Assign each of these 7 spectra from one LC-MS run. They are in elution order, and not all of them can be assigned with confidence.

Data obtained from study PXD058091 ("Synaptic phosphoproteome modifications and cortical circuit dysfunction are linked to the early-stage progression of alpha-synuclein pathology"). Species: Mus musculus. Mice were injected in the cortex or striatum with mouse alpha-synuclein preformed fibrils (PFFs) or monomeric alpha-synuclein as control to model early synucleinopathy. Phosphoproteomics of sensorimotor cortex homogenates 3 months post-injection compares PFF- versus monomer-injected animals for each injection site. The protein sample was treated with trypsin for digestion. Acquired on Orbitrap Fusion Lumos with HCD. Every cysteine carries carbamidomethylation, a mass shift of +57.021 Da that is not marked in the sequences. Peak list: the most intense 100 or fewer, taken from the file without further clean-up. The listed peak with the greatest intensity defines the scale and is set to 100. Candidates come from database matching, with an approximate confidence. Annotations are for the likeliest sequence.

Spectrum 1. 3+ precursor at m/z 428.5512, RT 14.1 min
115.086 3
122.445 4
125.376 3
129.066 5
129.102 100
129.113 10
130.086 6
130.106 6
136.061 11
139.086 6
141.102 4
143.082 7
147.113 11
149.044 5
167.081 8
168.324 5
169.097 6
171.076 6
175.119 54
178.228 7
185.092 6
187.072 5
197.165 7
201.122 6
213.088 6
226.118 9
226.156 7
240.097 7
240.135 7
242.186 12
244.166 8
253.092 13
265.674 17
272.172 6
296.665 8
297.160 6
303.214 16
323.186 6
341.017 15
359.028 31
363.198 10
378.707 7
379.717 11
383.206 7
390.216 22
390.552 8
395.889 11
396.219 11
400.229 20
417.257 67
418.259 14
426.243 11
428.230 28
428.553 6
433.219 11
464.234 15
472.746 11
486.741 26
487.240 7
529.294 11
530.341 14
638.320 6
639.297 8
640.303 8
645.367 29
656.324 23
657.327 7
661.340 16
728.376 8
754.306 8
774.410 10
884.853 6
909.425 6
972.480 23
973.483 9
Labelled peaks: y1 175.119 | y2 303.214 | y3 417.257 | y4 530.341 | y4^2 265.674 | y5 645.367 | y5^2 323.186 | y6 774.410 | b2 242.186 | b6 754.306 | y3-NH3 400.229 | y6-H2O^2 378.707 | y8-H3PO4^2 472.746 | b6-H3PO4 656.324 | precursor-H3PO4^3 395.889 | precursor^3 428.553 | R immonium 129.113 | y3 13C 418.259 | b6-H3PO4 13C 657.327
Candidate sequences:
1. KIS[Phospho]TEDINKR: 0.80
2. KIST[Phospho]EDINKR: 0.20
The peaks do not settle the modification site.
Observed mass: 1282.632 Da

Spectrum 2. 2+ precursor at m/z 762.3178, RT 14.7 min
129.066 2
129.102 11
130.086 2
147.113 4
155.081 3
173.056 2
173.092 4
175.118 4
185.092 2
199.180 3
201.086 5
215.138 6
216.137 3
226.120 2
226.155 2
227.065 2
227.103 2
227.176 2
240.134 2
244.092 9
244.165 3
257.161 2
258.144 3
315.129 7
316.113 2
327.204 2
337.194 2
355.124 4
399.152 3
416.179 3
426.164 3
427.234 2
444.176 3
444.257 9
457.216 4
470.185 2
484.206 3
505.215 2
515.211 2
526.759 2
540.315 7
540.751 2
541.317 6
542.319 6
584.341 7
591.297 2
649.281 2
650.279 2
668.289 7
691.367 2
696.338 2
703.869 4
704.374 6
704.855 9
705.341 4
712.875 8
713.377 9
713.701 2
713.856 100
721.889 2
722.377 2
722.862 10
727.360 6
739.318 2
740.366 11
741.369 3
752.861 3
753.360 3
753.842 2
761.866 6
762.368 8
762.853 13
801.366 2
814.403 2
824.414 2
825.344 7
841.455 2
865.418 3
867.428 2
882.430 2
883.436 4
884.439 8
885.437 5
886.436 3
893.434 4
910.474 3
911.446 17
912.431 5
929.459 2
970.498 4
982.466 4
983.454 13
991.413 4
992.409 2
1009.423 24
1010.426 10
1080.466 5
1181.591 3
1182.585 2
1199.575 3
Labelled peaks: y1 147.113 | y2 244.165 | y7 825.344 | y9 1009.423 | y9^2 505.215 | y10 1080.466 | b2 201.086 | b3 316.113 | b5 444.176 | b6 515.211 | y1-H2O 129.102 | y1-NH3 130.086 | y2-H2O 226.155 | y3-H3PO4 327.204 | y7-H3PO4 727.360 | y8-H3PO4 814.403 | y9-H3PO4 911.446 | y9-H2O 991.413 | b4-H2O 355.124 | b5-H2O 426.164 | a2 173.092 | a5 416.179 | int AAP 240.134 | int DGA 244.092 | int DGAA 315.129 | y9-H2O 13C 992.409 | y9 13C 1010.426
Candidate sequences:
1. AEDGAAPSPSSET[Phospho]PK: 0.70
2. AEDGAAPSPSS[Phospho]ETPK: 0.15
3. AEDGAAPSPS[Phospho]SETPK: 0.10
The peaks do not settle the modification site.
Observed mass: 1522.621 Da

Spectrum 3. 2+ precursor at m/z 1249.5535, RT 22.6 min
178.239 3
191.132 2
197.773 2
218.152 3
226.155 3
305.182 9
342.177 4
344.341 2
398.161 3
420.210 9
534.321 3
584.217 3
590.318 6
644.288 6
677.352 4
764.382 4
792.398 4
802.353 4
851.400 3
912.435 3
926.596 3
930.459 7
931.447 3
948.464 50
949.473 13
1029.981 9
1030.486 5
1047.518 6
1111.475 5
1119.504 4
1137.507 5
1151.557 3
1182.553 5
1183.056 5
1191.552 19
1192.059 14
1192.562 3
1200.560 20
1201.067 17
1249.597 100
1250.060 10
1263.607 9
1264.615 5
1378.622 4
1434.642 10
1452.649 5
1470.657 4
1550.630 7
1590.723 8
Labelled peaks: y2 218.152 | y3 305.182 | y4 420.210 | y6 590.318 | y7 677.352 | y8 764.382 | y9 851.400 | y10 948.464 | y11 1047.518 | y13 1263.607 | y14 1378.622 | y16 1590.723 | y20^2 1029.981 | b14 1550.630 | y10-H2O 930.459 | y10-NH3 931.447 | b4-H3PO4 342.177 | b11-H3PO4 1137.507 | b14-H3PO4 1452.649 | precursor-H3PO4^2 1200.560 | int PK 226.155 | y10 13C 949.473 | y20^2 13C 1030.486 | precursor-H3PO4^2 13C 1201.067 | y13 13C 1264.615
Candidate sequences:
1. GKSS[Phospho]PKENPDDSEVPSSSGIDSAK: 0.90
2. GKS[Phospho]SPKENPDDSEVPSSSGIDSAK: 0.10
The peaks do not settle the modification site.
PTMs: phosphorylation on S4 | Elemental formula: C98H161N28O46P | Mass error: +2.7 ppm | Cleavages seen: 13 of 23 | Observed mass: 2497.092 Da

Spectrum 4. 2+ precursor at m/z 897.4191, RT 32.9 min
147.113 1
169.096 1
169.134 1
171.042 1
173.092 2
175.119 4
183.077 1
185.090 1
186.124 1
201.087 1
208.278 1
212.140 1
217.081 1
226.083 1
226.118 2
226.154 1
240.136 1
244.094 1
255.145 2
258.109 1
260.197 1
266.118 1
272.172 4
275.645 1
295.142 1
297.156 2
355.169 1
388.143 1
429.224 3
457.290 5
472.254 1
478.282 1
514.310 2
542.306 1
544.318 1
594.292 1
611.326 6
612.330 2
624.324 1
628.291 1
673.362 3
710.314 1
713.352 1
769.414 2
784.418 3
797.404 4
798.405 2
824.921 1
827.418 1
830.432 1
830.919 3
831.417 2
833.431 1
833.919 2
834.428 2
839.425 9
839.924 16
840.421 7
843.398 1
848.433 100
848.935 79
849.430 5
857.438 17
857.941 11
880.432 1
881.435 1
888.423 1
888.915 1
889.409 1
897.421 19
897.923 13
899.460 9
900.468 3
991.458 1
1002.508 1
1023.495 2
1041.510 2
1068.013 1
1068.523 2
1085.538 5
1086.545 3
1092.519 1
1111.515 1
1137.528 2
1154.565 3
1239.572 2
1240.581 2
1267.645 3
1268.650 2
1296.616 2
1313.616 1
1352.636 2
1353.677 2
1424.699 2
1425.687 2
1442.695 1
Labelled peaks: y1 175.119 | y2 272.172 | y4 457.290 | y6 673.362 | y8 899.460 | y9 1085.538 | b5 429.224 | b6 542.306 | y2-NH3 255.145 | y9-NH3 1068.523 | y10-H3PO4 1154.565 | y11-H3PO4 1267.645 | b7-H3PO4 611.326 | b8-H3PO4 797.404 | b10-H3PO4 1023.495 | b12-H3PO4 1239.572 | b14-H3PO4 1424.699 | a6 514.310 | precursor-H3PO4^2 848.433 | precursor-H2O^2 888.423 | precursor^2 897.421 | int GK 186.124 | int ES 217.081 | int KP 226.154 | int PESEGK 628.291 | b7-H3PO4 13C 612.330 | b8-H3PO4 13C 798.405 | precursor-H3PO4^2 13C 848.935 | precursor-H3PO4^2 13C2 849.430 | precursor^2 13C 897.923 | y8 13C 900.468 | y9 13C 1086.545 | b12-H3PO4 13C 1240.581 | y11-H3PO4 13C 1268.650
Candidate sequences:
1. GAGSRLS[Phospho]WPESEGKPR: 0.99
PTMs: phosphorylation on S7 | Elemental formula: C73H117N24O27P | Mass error: -1.2 ppm | Cleavages seen: 8 of 15 | Observed mass: 1792.824 Da

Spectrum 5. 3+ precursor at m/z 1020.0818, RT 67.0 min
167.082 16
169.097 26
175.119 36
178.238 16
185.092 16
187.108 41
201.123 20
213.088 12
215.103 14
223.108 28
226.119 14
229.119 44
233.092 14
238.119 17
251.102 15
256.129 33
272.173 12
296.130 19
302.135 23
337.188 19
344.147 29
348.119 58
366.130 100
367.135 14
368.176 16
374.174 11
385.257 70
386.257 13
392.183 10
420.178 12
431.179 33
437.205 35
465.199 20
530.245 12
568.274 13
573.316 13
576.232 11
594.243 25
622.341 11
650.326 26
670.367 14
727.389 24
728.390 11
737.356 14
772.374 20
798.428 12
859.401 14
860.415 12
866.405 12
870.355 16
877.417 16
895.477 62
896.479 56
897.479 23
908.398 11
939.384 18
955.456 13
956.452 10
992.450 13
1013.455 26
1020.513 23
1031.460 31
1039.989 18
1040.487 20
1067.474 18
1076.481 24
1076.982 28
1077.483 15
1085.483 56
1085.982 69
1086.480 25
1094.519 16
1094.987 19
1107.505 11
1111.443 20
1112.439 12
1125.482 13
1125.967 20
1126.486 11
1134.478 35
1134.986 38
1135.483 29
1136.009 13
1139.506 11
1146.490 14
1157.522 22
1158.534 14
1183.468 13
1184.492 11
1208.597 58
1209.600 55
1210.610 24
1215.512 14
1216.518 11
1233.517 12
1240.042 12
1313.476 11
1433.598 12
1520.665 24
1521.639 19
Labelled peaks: y1 175.119 | y3 385.257 | y7 870.355 | y22^2 1183.468 | b2 251.102 | b3 366.130 | b4 465.199 | b5 594.243 | y7-H3PO4 772.374 | y8-H2O 939.384 | y10-H3PO4 1031.460 | y11-H3PO4 1146.490 | y12-H3PO4 1233.517 | y12-H2O 1313.476 | y22-H3PO4^2 1134.478 | b2-H2O 233.092 | b3-H2O 348.119 | b5-H2O 576.232 | a2 223.108 | a4 437.205 | int PAS-H2O 238.119 | int PAS 256.129 | int SDV 302.135 | int DVE 344.147 | int SDVE 431.179 | b3 13C 367.135 | y3 13C 386.257 | y22-H3PO4^2 13C 1134.986 | y22-H3PO4^2 13C2 1135.483
Candidate sequences:
1. YSDVEVPASVTGHS[Phospho]FASDGDSGTCS[Phospho]PLR: 0.35
2. YSDVEVPASVTGHSFAS[Phospho]DGDSGTCS[Phospho]PLR: 0.25
3. YSDVEVPAS[Phospho]VTGHSFASDGDSGTCS[Phospho]PLR: 0.10
4. YSDVEVPASVT[Phospho]GHSFASDGDSGTCS[Phospho]PLR: 0.05
The peaks do not settle the modification site.
Observed mass: 3057.224 Da

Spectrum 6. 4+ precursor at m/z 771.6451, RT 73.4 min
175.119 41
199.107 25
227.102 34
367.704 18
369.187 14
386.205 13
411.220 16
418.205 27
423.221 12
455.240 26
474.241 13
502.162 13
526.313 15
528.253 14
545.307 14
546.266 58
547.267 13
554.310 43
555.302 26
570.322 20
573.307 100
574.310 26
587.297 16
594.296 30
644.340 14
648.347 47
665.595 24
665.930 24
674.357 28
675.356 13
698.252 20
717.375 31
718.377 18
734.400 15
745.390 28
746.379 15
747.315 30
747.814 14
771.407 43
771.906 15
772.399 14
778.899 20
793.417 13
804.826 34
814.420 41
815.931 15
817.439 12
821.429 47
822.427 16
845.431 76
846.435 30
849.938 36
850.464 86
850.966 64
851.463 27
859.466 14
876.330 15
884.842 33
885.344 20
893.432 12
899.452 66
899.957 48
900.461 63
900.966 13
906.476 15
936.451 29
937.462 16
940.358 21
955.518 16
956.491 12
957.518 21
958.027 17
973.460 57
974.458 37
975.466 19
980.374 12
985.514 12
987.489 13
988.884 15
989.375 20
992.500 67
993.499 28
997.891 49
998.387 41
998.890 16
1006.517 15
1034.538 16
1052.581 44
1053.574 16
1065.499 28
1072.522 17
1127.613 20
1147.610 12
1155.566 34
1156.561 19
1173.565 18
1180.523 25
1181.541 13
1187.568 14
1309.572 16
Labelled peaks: y5 573.307 | y6 644.340 | y7 745.390 | y9 955.518 | y10 1052.581 | y14^2 793.417 | y16^2 899.452 | y18^2 1006.517 | b3 386.205 | b5 570.322 | b9 973.460 | b10 1072.522 | b11 1173.565 | b11^2 587.297 | y5-H2O 555.302 | y16-H3PO4^2 850.464 | y18-H3PO4^2 957.518 | b10-NH3^2 528.253 | b11-H2O 1155.566 | int PDR 369.187 | y5 13C 574.310 | y16-H3PO4^2 13C 850.966 | y16-H3PO4^2 13C2 851.463 | y16^2 13C 899.957 | y16^2 13C2 900.461 | y16^2 13C3 900.966 | y18-H3PO4^2 13C 958.027 | b9 13C 974.458 | b9 13C2 975.466 | b11-H2O 13C 1156.561
Candidate sequences:
1. KQELANSSDVTLPDRPLS[Phospho]PPLTAPPTMK: 0.99
PTMs: phosphorylation on S18 | Elemental formula: C131H220N35O46PS | Mass error: +3.3 ppm | Cleavages seen: 12 of 27 | Observed mass: 3082.551 Da

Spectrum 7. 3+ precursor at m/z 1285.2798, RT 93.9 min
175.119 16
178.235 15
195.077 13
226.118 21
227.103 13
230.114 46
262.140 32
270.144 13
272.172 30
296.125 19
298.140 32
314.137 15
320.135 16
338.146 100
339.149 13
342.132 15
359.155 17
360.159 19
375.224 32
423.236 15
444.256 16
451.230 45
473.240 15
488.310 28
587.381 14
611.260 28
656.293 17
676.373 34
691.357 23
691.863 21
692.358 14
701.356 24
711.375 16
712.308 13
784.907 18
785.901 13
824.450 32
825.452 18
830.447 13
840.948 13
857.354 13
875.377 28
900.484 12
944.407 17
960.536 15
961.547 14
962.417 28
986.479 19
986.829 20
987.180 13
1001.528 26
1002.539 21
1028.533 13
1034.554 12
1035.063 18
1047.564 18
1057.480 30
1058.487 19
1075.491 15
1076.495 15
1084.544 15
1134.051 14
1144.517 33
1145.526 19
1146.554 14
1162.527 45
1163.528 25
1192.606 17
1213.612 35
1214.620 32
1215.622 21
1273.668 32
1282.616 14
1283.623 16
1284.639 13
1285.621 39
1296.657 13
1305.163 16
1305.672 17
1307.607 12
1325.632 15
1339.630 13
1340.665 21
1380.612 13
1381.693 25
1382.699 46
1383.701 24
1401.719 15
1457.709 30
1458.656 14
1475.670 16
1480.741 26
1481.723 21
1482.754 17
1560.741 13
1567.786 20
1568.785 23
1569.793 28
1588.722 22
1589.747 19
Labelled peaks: y2 262.140 | y3 375.224 | y4 488.310 | y5 587.381 | y8 960.536 | y9 1047.564 | y11 1273.668 | b3 338.146 | b4 451.230 | b4^2 226.118 | b5 611.260 | b6 712.308 | b7 875.377 | b8 962.417 | b9 1075.491 | b10 1162.527 | b13 1475.670 | b14 1588.722 | b24^2 1339.630 | y7-H2O^2 423.236 | y13-H3PO4 1457.709 | y20-H3PO4^2 1084.544 | y27-NH3^2 1481.723 | b3-H2O 320.135 | b7-H2O 857.354 | b8-H2O 944.407 | b9-H2O 1057.480 | b10-H2O 1144.517 | a14 1560.741 | int PSE-H2O 296.125 | int PSE 314.137 | int PFEV 473.240 | b3 13C 339.149 | y8 13C 961.547 | b9-H2O 13C 1058.487 | b9 13C 1076.495 | b10-H2O 13C 1145.526 | b10 13C 1163.528
Candidate sequences:
1. AEHICTYSLSPSELPVASVEKDS[Phospho]PESPFEVIIDK: 0.95
PTMs: phosphorylation on S23 | Elemental formula: C167H262N39O61PS | Mass error: +3.1 ppm | Cleavages seen: 18 of 33 | Observed mass: 3852.818 Da